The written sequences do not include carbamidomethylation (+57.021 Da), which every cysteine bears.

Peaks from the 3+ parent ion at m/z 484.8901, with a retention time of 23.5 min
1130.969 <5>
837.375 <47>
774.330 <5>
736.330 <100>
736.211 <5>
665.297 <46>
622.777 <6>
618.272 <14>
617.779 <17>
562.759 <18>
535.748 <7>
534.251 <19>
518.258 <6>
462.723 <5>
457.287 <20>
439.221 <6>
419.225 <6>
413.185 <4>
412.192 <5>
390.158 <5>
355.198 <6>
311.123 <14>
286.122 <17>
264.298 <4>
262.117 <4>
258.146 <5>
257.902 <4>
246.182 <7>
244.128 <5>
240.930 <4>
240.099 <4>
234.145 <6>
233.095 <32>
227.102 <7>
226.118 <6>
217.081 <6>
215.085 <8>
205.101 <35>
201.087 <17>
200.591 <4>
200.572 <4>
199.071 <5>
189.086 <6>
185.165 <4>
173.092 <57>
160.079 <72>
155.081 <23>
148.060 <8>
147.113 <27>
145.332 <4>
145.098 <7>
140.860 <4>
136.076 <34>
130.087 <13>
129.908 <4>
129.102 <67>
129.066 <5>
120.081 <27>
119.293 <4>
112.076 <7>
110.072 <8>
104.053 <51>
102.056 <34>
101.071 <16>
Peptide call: (+42.01)-QSARMTAMDNASK (very strong, 99%)
Molecular formula: C56H97N19O22S2; Monoisotopic mass: 1451.6497 Da; Precursor error: -0.8 ppm; Explained intensity: 41%; Backbone bonds with an ion: 8 of 12
Peak labels: 101.071 = imm(Q), 104.053 = imm(M), 129.102 = y(1)-H2O, 130.087 = y(1)-NH3, 147.113 = y(1), 234.145 = y(2), 240.099 = b(2)-H2O, 419.225 = y(4), 534.251 = y(5), 562.759 = y(10)(2+), 665.297 = y(6), 736.330 = y(7), 837.375 = y(8)

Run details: Taxonomy: Homo sapiens. Fragmentation method: HCD.